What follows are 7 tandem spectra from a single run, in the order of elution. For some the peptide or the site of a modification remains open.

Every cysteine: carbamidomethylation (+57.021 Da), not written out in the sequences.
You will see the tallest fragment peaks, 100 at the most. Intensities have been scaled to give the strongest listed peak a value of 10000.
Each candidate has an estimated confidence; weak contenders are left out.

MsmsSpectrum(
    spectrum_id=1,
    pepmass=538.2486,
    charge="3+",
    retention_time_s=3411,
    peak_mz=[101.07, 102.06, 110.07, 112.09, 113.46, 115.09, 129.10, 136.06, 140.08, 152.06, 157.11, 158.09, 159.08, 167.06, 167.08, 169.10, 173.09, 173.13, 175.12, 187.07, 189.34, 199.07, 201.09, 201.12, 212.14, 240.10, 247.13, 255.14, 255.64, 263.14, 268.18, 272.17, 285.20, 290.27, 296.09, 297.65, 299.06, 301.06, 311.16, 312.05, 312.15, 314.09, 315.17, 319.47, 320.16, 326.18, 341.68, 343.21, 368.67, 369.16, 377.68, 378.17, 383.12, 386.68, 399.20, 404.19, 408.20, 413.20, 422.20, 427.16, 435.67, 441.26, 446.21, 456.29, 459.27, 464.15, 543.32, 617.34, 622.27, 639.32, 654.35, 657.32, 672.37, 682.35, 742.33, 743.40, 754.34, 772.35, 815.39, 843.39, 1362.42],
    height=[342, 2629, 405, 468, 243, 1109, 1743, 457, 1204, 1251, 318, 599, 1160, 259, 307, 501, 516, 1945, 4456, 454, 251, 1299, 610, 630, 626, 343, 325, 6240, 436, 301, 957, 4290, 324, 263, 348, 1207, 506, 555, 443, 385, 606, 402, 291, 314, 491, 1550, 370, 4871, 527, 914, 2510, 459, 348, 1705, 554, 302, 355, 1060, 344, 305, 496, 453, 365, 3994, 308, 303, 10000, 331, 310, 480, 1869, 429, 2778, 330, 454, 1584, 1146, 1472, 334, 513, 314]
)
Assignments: 102.06 -> imm. E, 112.09 -> imm. R-NH3, 157.11 -> y1-H2O+, 158.09 -> y1-NH3+, 159.08 -> int. DA-CO, 169.10 -> int. AP, 173.09 -> int. AE-CO, 173.13 -> int. SL-CO, 175.12 -> y1+, 187.07 -> int. DA, 201.09 -> int. AE, 201.12 -> int. SL, 255.14 -> y2-NH3+, 268.18 -> b2-NH3+, 272.17 -> y2+, 285.20 -> b2+, 326.18 -> y3-NH3+, 343.21 -> y3+, 386.68 -> b7-H3PO4++, 422.20 -> b8-H3PO4++, 427.16 -> b7-NH3++, 435.67 -> b7++, 441.26 -> b4-H2O+, 456.29 -> y4+, 459.27 -> b4+, 543.32 -> y5+, 654.35 -> y6-H2O+, 657.32 -> b6-H3PO4+, 672.37 -> y6+, 743.40 -> y7+, 772.35 -> b7-H3PO4+, 843.39 -> b8-H3PO4+
ID: KRSSS[Phospho]EDAESLAPR (confidence 80%); KRS[Phospho]SSEDAESLAPR (confidence 10%); KRSS[Phospho]SEDAESLAPR (confidence 10%)
These differ only in where the modification sits.

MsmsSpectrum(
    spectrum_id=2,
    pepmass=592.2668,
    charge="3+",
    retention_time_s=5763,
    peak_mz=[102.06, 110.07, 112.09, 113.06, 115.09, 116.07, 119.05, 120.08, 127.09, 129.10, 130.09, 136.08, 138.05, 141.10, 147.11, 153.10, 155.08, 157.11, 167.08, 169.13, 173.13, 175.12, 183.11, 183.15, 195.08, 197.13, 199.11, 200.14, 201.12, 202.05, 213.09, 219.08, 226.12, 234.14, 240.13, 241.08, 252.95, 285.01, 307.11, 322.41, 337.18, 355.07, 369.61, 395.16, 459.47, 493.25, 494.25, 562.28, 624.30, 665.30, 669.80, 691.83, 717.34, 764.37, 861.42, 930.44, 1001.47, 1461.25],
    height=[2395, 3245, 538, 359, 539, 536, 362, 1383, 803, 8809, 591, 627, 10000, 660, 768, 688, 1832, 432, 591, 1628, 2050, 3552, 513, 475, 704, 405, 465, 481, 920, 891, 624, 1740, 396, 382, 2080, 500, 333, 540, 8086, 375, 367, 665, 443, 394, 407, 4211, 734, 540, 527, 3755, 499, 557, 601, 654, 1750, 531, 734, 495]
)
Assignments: 102.06 -> imm. E, 112.09 -> imm. R-NH3, 120.08 -> imm. F, 155.08 -> b2-CH4SO+, 157.11 -> y1-H2O+, 175.12 -> y1+, 219.08 -> b2+, 493.25 -> y4+, 665.30 -> y6+, 669.80 -> y12-H2O++, 764.37 -> y7+, 861.42 -> y8+, 930.44 -> y9-H3PO4+, 1001.47 -> y10-H3PO4+
ID: AM[Oxidation]TVEKAS[Phospho]PVGDGNFR (confidence 98%)
Calculated monoisotopic mass: 1773.7757 Da
Precursor error: +1.6 ppm
Backbone bonds with an ion: 6 of 15

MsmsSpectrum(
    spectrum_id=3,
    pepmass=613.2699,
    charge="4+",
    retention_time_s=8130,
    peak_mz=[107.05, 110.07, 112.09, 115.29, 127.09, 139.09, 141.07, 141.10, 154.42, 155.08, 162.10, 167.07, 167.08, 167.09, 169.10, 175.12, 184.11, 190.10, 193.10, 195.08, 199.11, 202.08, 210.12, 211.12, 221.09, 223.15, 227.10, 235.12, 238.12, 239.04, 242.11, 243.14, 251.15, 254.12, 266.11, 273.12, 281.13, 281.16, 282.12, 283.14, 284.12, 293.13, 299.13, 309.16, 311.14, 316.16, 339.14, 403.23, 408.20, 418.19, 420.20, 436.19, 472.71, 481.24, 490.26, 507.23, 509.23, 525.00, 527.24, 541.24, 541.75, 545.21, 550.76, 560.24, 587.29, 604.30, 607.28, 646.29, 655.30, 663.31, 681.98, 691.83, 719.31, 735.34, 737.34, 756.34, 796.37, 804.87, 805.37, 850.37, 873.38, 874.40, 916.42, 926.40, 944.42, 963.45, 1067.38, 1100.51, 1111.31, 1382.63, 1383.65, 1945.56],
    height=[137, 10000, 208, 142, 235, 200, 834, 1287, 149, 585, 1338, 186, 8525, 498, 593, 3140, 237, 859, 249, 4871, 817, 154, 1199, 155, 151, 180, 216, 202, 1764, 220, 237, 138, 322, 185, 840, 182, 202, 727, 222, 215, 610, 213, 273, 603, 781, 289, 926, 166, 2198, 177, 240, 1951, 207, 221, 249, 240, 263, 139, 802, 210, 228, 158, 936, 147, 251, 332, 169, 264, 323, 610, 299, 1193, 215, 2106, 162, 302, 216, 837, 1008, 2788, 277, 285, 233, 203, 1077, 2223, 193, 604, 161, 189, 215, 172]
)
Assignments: 110.07 -> imm. H, 112.09 -> imm. R-NH3, 127.09 -> int. PG-CO, 141.07 -> b2-H3PO4+, 141.10 -> int. PA-CO, 155.08 -> int. PG, 169.10 -> int. PA, 175.12 -> y1+, 199.11 -> int. PE-CO, 202.08 -> int. NS, 223.15 -> int. HL-CO, 227.10 -> int. PE, 238.12 -> b3-H3PO4+, 239.04 -> b2+, 242.11 -> int. PGS, 251.15 -> int. HL, 266.11 -> int. PEG-H2O, 273.12 -> y2-NH3+, 282.12 -> int. SGH, 283.14 -> int. GPGA, 284.12 -> int. PEG, 299.13 -> int. PGSG, 309.16 -> b4-H3PO4+, 339.14 -> int. GSGH, 403.23 -> y3+, 436.19 -> int. PGSGH, 490.26 -> y4+, 509.23 -> int. PEGPGA, 541.75 -> y9-H2O++, 550.76 -> y9++, 587.29 -> y5-NH3+, 604.30 -> y5+, 607.28 -> b8-H3PO4+, 663.31 -> y12++, 681.98 -> y20+++, 691.83 -> y13++, 735.34 -> y6+, 756.34 -> y14++, 796.37 -> y15-NH3++, 804.87 -> y15++, 805.37 -> y15++ iso1, 850.37 -> y7+, 963.45 -> y8+, 1100.51 -> y9+, 1382.63 -> y13+
ID: AS[Phospho]PAPGSGHPEGPGAHLDMNSLDR (confidence 98%)
Calculated monoisotopic mass: 2449.0482 Da
Precursor error: +0.9 ppm
Backbone bonds with an ion: 14 of 23

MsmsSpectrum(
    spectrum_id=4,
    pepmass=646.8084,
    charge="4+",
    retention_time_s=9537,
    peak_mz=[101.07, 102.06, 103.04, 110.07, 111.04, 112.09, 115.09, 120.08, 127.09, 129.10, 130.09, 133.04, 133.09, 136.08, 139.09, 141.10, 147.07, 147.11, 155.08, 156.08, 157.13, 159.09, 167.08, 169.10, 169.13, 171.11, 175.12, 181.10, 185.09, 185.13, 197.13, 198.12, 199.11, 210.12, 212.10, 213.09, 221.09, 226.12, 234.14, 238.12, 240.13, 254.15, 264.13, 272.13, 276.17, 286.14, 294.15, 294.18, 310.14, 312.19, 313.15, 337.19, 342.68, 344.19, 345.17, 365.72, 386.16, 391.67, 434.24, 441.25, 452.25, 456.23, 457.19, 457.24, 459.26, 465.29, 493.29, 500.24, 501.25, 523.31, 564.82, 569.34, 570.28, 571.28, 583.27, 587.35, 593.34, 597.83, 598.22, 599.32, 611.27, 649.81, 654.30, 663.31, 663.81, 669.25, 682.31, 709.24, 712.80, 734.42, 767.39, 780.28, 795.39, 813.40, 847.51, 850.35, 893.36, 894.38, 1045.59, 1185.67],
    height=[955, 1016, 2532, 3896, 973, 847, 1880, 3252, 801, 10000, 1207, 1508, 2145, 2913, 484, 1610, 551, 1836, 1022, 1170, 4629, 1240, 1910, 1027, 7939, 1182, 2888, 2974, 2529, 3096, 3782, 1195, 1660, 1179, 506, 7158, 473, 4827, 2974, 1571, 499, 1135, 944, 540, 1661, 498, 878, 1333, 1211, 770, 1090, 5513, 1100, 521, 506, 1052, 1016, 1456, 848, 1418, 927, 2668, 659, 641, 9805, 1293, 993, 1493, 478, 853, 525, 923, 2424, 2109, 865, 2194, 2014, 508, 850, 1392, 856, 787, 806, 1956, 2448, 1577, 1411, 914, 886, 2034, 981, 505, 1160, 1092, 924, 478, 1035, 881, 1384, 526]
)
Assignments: 101.07 -> imm. Q, 112.09 -> imm. R-NH3, 120.08 -> imm. F, 129.10 -> y1-H2O+, 130.09 -> y1-NH3+, 133.04 -> imm. C(cam), 147.11 -> y1+, 157.13 -> a2+, 185.13 -> b2+, 234.14 -> y2+, 254.15 -> int. PVG, 294.18 -> y5++, 310.14 -> int. PDP, 312.19 -> int. PTI, 313.15 -> int. PQS, 344.19 -> y3-H2O+, 345.17 -> y3-NH3+, 441.25 -> y4-H2O+, 459.26 -> y4+, 501.25 -> b4+, 523.31 -> y9++, 564.82 -> y10-H3PO4++, 569.34 -> y5-H2O+, 570.28 -> b5-H3PO4+, 587.35 -> y5+, 593.34 -> y11-H3PO4++, 734.42 -> y6+, 795.39 -> b7-H3PO4+, 847.51 -> y7+, 893.36 -> b7+, 1185.67 -> y11-H3PO4+
ID: IACRS[Phospho]PQPDPVGT[Phospho]PTIFKPQSK (confidence 99%)
Calculated monoisotopic mass: 2583.1958 Da
Precursor error: +3.4 ppm
Backbone bonds with an ion: 10 of 21

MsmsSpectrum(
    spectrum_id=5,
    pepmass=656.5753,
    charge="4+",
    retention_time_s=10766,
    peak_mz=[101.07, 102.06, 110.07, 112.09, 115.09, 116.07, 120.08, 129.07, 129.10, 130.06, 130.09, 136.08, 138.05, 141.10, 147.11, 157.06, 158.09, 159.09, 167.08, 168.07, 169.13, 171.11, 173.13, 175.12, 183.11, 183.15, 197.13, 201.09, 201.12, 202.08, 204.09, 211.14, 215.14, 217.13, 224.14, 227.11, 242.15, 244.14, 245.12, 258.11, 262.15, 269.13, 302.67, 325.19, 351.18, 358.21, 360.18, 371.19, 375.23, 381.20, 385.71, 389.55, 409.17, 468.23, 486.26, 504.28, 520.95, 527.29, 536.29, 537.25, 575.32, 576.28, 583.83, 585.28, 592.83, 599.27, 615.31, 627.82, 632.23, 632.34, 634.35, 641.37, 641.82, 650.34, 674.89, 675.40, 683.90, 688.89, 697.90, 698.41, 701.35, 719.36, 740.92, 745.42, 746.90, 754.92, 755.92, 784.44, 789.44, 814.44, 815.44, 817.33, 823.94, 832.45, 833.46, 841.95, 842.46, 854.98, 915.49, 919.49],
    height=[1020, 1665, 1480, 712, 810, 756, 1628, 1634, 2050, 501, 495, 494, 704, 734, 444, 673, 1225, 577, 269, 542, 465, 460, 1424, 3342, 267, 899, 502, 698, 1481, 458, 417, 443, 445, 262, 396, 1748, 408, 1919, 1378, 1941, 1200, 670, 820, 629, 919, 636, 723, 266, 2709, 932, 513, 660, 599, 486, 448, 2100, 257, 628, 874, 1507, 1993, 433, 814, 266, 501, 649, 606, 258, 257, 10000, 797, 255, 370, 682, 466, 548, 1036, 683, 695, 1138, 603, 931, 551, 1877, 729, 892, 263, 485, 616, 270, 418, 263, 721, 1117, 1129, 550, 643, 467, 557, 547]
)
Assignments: 101.07 -> int. GA-CO, 102.06 -> imm. E, 110.07 -> imm. H, 112.09 -> imm. R-NH3, 129.07 -> int. GA, 158.09 -> y1-NH3+, 169.13 -> int. PV-CO, 171.11 -> int. LG, 173.13 -> int. SL-CO, 175.12 -> y1+, 183.11 -> int. SL-H2O, 183.15 -> int. LP-CO, 197.13 -> int. PV, 201.09 -> int. AE, 201.12 -> int. SL, 202.08 -> int. NS, 211.14 -> int. LP, 227.11 -> b2-NH3+, 242.15 -> int. LGA, 244.14 -> b2+, 245.12 -> y2-NH3+, 258.11 -> int. GAE, 262.15 -> y2+, 269.13 -> b5-H3PO4++, 325.19 -> int. PLN, 358.21 -> y3-NH3+, 371.19 -> int. LGAE, 375.23 -> y3+, 381.20 -> b3+, 409.17 -> b7-H3PO4++, 468.23 -> b4+, 486.26 -> y4-H2O+, 504.28 -> y4+, 537.25 -> b5-H3PO4+, 575.32 -> y5+, 585.28 -> b10-H3PO4++, 615.31 -> y6-NH3+, 632.34 -> y6+, 650.34 -> b6-H3PO4+, 719.36 -> y19+++, 745.42 -> y7+, 746.90 -> b13-H3PO4++, 814.44 -> y8-H2O+, 817.33 -> b7-H3PO4+, 832.45 -> y8+, 833.46 -> y8+ iso1, 854.98 -> y16++, 919.49 -> y9+
ID: SRHSS[Phospho]IS[Phospho]PVRLPLNSSLGAELSR (confidence 95%)
Calculated monoisotopic mass: 2622.2680 Da
Precursor error: +1.5 ppm
Backbone bonds with an ion: 13 of 22

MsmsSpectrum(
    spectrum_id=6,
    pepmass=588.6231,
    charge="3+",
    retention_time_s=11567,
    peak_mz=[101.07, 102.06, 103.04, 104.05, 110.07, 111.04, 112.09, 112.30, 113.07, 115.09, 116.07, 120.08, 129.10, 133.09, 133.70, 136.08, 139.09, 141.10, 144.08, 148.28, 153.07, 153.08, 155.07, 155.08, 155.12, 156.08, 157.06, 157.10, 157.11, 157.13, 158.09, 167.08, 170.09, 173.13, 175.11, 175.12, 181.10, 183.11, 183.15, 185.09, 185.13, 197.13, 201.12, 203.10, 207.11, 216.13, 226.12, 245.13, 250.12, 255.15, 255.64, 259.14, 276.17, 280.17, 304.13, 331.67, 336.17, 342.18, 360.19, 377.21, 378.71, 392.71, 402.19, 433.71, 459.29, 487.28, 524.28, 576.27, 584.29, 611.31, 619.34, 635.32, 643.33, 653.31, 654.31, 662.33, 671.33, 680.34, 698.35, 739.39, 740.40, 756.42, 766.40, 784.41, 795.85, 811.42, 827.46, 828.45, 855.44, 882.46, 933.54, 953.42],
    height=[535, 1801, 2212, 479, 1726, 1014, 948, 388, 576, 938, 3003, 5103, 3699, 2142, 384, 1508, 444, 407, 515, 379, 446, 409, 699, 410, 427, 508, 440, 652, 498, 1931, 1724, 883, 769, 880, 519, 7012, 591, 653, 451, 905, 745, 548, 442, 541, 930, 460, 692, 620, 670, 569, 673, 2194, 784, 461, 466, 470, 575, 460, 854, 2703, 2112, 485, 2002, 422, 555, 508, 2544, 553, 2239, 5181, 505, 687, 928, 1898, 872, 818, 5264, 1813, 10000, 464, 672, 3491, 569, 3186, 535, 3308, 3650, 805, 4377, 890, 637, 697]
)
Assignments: 104.05 -> imm. M, 112.09 -> imm. R-NH3, 120.08 -> imm. F, 157.11 -> y1-H2O+, 157.13 -> int. LA-CO, 158.09 -> y1-NH3+, 173.13 -> int. SL-CO, 175.11 -> int. TT-CO, 175.12 -> y1+, 183.11 -> int. SL-H2O, 185.09 -> int. TT-H2O, 185.13 -> int. LA, 201.12 -> int. SL, 203.10 -> int. TT, 259.14 -> y2-NH3+, 276.17 -> y2+, 336.17 -> b6-H3PO4++, 360.19 -> y3-NH3+, 377.21 -> y3+, 392.71 -> b7-H3PO4++, 402.19 -> b3+, 524.28 -> y4+, 584.29 -> b5-H3PO4+, 611.31 -> y5+, 671.33 -> b6-H3PO4+, 680.34 -> y6-H2O+, 698.35 -> y6+, 784.41 -> b7-H3PO4+, 811.42 -> y7+, 855.44 -> b8-H3PO4+, 882.46 -> y8+, 953.42 -> b8+
ID: NMRLS[Phospho]SLALSSFTTR (confidence 70%); NMRLSS[Phospho]LALSSFTTR (confidence 25%)
These differ only in where the modification sits.

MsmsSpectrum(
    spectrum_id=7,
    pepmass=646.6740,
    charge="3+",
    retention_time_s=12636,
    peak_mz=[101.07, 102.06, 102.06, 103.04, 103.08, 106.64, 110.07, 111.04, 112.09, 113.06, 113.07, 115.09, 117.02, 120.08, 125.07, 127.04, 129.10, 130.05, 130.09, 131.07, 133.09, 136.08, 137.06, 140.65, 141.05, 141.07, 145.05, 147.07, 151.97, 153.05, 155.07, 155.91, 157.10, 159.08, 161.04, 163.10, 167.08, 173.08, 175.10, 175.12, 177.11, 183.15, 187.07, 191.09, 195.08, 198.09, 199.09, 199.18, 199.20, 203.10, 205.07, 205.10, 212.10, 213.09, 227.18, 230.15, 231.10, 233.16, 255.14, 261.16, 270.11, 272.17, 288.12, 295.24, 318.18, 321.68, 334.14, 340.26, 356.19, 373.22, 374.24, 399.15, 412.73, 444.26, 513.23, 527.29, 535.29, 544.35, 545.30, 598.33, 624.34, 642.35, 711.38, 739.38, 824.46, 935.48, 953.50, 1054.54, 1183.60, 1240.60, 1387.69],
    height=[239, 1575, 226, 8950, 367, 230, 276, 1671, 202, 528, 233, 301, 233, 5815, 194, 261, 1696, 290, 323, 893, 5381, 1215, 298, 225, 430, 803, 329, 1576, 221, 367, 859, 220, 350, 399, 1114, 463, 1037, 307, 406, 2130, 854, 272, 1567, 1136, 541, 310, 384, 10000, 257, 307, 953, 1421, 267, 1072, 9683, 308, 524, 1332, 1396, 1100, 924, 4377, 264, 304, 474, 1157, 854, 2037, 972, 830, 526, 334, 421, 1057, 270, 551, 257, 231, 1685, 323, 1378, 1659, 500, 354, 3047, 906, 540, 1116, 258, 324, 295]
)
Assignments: 102.06 -> imm. E, 112.09 -> imm. R-NH3, 120.08 -> imm. F, 159.08 -> int. GE-CO, 175.12 -> y1+, 187.07 -> int. GE, 199.18 -> a2+, 203.10 -> int. ET-CO, 205.10 -> int. FG, 213.09 -> int. ET-H2O, 227.18 -> b2+, 231.10 -> int. ET, 233.16 -> int. LF-CO, 255.14 -> y2-NH3+, 261.16 -> int. LF, 270.11 -> int. GET-H2O, 272.17 -> y2+, 288.12 -> int. GET, 318.18 -> int. LFG, 321.68 -> y6++, 334.14 -> int. FGE, 340.26 -> b3+, 356.19 -> y3-NH3+, 373.22 -> y3+, 374.24 -> int. LLF, 412.73 -> y8-H3PO4++, 444.26 -> y4+, 527.29 -> y5-H2O+, 545.30 -> y5+, 624.34 -> y6-H2O+, 642.35 -> y6+, 711.38 -> y7-H3PO4+, 824.46 -> y8-H3PO4+, 953.50 -> y9-H3PO4+, 1054.54 -> y10-H3PO4+, 1183.60 -> y11-H3PO4+, 1387.69 -> y13-H3PO4+
ID: ILLLFGETELS[Phospho]PTATPR (confidence 99%)
Calculated monoisotopic mass: 1936.9911 Da
Precursor error: +4.7 ppm
Backbone bonds with an ion: 8 of 16

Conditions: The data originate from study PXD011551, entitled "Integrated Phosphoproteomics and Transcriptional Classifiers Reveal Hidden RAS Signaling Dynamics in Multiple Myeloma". The sample was prepared from Homo sapiens. Recorded for this sample: health: multiple myeloma; strain: MM.1S; extract: phosphopeptide enrichment (Fe3+-IMAC). Proteins were cut into peptides with trypsin. Run on Q Exactive Plus, fragmented with HCD.